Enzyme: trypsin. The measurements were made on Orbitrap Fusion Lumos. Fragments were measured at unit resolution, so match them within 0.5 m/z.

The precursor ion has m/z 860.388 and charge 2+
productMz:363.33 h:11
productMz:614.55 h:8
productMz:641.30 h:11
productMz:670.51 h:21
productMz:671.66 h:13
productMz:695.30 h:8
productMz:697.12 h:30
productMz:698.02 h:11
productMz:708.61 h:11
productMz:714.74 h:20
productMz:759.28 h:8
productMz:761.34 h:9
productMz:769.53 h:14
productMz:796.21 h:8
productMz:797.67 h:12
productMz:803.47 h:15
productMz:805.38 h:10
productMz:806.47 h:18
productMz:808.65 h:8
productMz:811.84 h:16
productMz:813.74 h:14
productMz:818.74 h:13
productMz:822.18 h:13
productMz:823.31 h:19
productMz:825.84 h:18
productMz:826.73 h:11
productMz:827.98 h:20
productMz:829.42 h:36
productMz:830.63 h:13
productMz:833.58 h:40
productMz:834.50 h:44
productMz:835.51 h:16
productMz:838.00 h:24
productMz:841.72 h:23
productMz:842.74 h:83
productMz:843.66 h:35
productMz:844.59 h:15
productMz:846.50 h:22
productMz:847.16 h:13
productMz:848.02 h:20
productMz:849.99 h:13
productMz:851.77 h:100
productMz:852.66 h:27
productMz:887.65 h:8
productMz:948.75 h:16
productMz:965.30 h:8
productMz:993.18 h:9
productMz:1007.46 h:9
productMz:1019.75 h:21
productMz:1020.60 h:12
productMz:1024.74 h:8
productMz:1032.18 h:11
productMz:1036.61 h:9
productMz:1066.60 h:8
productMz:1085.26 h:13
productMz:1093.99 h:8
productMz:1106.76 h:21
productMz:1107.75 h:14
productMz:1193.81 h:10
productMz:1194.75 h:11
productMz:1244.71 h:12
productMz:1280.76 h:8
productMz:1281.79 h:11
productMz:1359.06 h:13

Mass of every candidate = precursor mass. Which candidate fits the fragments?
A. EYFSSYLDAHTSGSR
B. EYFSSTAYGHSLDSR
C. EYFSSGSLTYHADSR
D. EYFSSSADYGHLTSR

(D)
Tally of matched b and y ions: 7 for A, 6 for B, 7 for C and 13 for D.

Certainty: secure, 99%
Annotated peaks:
precursor-H2O++: 851.77
y7: 833.58
y9: 1019.75
y6: 670.51
y10: 1106.76
y13++: 714.74
y8: 948.75
y9 M+1: 1020.60
b11: 1244.71
y3: 363.33
y11: 1193.81
y14++: 796.21
y12: 1280.76
b8: 887.65
b5: 614.55